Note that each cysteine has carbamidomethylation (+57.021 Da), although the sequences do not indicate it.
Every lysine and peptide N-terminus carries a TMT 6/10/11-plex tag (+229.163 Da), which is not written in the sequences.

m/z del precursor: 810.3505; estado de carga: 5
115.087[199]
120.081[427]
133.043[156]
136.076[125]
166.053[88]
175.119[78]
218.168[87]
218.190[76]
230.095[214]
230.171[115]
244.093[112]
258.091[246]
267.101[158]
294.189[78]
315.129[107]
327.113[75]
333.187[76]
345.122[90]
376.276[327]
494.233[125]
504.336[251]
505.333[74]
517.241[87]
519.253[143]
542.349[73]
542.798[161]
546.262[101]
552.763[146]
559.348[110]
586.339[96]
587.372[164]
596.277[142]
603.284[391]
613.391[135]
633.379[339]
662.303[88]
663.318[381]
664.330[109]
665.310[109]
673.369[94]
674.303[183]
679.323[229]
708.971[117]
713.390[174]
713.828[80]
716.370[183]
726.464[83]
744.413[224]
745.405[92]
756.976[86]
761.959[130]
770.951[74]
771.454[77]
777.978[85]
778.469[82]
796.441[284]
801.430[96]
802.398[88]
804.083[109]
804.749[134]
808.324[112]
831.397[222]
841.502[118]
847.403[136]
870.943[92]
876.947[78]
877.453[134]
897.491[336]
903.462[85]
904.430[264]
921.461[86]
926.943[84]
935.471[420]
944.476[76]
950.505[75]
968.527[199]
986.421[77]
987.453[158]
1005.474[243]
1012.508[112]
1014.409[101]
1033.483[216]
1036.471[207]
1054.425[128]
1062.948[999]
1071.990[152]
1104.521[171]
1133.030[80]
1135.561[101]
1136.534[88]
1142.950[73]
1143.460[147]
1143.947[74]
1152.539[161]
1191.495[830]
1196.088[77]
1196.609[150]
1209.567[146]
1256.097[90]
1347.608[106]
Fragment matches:
* 120.081 = imm F
* 133.043 = imm C(cam)
* 136.076 = imm Y
* 175.119 = y1
* 230.171 = tag ion
* 244.093 = GEG internal
* 327.113 = CPS-H2O internal
* 333.187 = y3
* 345.122 = CPS internal
* 519.253 = y5
* 663.318 = b3
* 708.971 = y20³⁺
* 808.324 = y7
* 847.403 = b5
* 904.430 = b6
* 987.453 = b7-H2O
* 1005.474 = b7
* 1014.409 = y19²⁺
* 1054.425 = y20-NH3²⁺
* 1062.948 = y20²⁺
* 1142.950 = y21²⁺
* 1143.460 = y21²⁺ M+1
* 1152.539 = b8
* 1191.495 = y22²⁺
* 1209.567 = b9
Hits:
1. LCCPSGTFGPSCLPCPGGTERPCGGYGQCEGEGTR	90%
Mods: only the fixed ones
Molecular formula: C161[13C]4H256N49[15N]O57S6
Mass error: +1.5 ppm
Share of listed intensity explained: 34%
Bonds covered: 14 of 34
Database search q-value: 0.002
From protein: Protein disulfide isomerase Creld1 (Creld1, Q4V7F2)
Precursor neutral mass: 4046.716 Da
Order taken from the database: L1-C3, P4-S5, P10-L13, G17-Q28, C29-E30, G31-E32, G33-T34
Apparently also in the isolation window: ENLSACEAQDLATYEQK, charge 3, m/z 810.08; its peaks: y1 376.276, y2 504.336, b3 586.339, y3 633.379, b4 673.369, b5 744.413, y4 796.441, y5 897.491, y6 968.527, b7 1033.483, b8 1104.521, b10 1347.608

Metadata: organism=Rattus norvegicus. The sample: material: adenohypophysis; multiplexed conditions: negative control and GnRH (gonadorelin) treated. Enzymatic digestion was performed using trypsin. The instrument was Q Exactive HF, and the fragmentation method was HCD.